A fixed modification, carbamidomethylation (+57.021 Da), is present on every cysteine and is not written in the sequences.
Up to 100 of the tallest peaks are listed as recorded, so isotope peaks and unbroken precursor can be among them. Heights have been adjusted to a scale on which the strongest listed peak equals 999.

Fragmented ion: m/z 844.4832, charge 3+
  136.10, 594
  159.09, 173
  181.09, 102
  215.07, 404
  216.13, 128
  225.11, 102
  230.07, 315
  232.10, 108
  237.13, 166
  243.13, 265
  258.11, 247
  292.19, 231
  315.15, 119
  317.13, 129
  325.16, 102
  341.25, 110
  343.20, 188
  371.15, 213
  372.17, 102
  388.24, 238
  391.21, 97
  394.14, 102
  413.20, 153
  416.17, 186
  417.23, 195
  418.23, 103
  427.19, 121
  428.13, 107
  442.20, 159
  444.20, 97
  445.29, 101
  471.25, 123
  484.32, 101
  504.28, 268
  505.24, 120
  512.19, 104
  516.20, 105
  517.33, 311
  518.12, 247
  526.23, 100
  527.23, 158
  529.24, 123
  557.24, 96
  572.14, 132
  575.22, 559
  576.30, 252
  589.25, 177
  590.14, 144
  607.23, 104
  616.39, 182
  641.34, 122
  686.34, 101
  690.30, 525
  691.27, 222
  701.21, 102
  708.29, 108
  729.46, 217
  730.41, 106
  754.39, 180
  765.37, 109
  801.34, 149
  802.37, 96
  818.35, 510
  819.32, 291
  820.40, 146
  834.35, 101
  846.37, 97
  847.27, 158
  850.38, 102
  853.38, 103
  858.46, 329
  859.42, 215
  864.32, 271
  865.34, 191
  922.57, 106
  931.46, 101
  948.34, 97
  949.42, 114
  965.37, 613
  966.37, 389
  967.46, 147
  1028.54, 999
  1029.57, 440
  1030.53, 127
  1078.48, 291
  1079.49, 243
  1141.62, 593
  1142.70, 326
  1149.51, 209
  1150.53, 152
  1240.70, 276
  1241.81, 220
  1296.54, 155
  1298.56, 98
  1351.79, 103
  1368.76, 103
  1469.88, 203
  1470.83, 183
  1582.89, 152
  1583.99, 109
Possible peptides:
  ELYQSTQVLTQVLGIELVELKK, confident, 99%
Mods: none
Elemental formula: C115H195N27O36
Theoretical neutral mass: 2530.4258 Da
Backbone bonds with an ion: 13 of 21
Observed mass: 2530.428 Da
Ions assigned:
* 388.24 = y3
* 517.33 = y4
* 616.39 = y5
* 729.46 = y6
* 858.46 = y7
* 1028.54 = y9
* 1141.62 = y10
* 1240.70 = y11
* 1368.76 = y12
* 1469.88 = y13
* 1582.89 = y14
* 243.13 = b2
* 850.38 = b7
* 949.42 = b8
* 258.11 = y2-NH3
* 1351.79 = y12-NH3
* 516.20 = b4-H2O
* 215.07 = a2
* 136.10 = Imm-Y
* 730.41 = y6 isotope
* 859.42 = y7 isotope
* 1029.57 = y9 isotope
* 1142.70 = y10 isotope
* 1241.81 = y11 isotope
* 1470.83 = y13 isotope
* 1583.99 = y14 isotope

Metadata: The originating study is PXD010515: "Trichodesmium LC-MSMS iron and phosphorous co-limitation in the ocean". Material from Trichodesmium erythraeum IMS101 was analysed. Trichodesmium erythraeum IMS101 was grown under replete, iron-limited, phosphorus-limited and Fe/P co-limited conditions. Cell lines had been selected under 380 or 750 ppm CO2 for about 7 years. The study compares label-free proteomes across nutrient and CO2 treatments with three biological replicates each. Recorded for this sample: strain: IMS101. Protein cleavage by trypsin. Instrument: Orbitrap Fusion. Fragments were measured at unit resolution, so match them within 0.5 m/z.